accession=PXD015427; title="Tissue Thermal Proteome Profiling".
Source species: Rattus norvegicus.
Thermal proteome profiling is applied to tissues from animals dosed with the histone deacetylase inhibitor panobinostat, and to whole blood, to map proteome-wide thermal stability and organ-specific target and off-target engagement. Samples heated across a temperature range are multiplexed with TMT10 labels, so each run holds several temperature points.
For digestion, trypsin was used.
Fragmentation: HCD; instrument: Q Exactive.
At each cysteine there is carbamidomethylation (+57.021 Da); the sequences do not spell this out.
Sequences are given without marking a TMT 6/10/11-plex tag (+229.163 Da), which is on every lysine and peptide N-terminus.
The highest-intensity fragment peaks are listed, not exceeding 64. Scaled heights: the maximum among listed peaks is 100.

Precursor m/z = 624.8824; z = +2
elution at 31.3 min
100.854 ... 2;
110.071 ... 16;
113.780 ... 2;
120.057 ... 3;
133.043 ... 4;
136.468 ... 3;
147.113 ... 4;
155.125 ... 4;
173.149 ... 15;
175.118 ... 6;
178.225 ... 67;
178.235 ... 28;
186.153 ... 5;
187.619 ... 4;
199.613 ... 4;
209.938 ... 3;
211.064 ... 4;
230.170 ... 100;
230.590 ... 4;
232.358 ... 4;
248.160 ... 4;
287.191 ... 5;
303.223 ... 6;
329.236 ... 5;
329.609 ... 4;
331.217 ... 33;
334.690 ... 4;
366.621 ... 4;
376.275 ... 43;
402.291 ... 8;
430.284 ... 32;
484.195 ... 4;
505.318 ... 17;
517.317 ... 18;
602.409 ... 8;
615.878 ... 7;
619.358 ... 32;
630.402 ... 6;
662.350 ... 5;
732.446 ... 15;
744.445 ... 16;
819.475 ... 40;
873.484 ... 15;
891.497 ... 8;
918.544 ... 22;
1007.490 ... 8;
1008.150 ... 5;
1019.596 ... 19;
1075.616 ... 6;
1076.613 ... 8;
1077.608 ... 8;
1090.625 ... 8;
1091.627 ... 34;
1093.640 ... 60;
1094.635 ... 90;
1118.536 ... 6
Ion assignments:
230.170	tag ion
303.223	a1
331.217	b1
376.275	y1
402.291	a2
430.284	b2
505.318	y2
517.317	b3
602.409	a4
615.878	precursor-H2O²⁺
619.358	y3
630.402	b4
732.446	y4
744.445	b5
819.475	y5
873.484	b6
918.544	y6
Putative IDs:
1. TVSLNEK, 99%
Modifications: only the fixed ones | Calculated mass: 1247.7491 Da | Intensity explained: 47% | Bonds covered: 6 of 6 | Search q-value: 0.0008 | Protein's organism: Rattus norvegicus | Order taken from the database: none